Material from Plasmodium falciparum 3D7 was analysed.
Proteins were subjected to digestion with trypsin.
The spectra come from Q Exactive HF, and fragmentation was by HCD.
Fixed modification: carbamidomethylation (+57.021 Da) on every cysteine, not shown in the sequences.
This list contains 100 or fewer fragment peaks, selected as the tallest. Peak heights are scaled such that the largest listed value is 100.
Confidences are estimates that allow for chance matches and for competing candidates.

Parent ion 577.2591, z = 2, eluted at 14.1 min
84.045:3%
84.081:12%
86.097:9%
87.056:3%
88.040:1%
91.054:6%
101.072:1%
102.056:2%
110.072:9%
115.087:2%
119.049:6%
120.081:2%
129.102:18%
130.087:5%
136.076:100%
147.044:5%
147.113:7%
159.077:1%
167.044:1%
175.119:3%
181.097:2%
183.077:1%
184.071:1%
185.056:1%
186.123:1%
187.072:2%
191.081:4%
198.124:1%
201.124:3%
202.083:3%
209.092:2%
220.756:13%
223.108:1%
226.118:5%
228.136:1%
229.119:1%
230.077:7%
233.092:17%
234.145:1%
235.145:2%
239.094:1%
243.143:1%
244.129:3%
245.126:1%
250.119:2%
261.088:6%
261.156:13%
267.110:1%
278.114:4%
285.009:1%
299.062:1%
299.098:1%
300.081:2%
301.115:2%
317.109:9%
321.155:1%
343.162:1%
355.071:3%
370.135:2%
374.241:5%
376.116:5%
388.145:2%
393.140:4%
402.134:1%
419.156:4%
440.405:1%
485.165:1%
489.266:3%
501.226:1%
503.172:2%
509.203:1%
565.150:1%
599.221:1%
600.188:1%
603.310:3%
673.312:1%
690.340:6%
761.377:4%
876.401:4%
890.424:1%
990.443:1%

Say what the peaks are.
imm. K-NH3 at 84.081; imm. L/I at 86.097; imm. N at 87.056; imm. D at 88.040; y1-H2O at 129.102; y1-NH3 at 130.087; imm. Y at 136.076; y1 at 147.113; int. AS at 159.077; int. SN-H2O at 184.071; int. DA at 187.072; int. DL-CO at 201.124; int. SN at 202.083; int. LN at 228.136; int. DL at 229.119; int. ND at 230.077; y2-H2O at 243.143; y2-NH3 at 244.129; a2 at 250.119; b2-NH3 at 261.088; y2 at 261.156; b2 at 278.114; int. SND-H2O at 299.098; int. NDA at 301.115; int. SND at 317.109; int. NDL at 343.162; y3 at 374.241; b3-NH3 at 376.116; int. NDAS at 388.145; b3 at 393.140; y4 at 489.266; y5 at 603.310; y6-NH3 at 673.312; y6 at 690.340; y7 at 761.377; y8 at 876.401; y9 at 990.443

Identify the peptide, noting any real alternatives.
1. YNDASNDLNK (prob. 0.99)

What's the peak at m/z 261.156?
Ion y2 is the peak at m/z 261.156: the last 2 residues (NK), charge 1+.

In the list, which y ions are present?
y1, y2, y3, y4, y5, y6, y7, y8 and y9.

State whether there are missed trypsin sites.
No site was missed.

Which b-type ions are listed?
b2 and b3.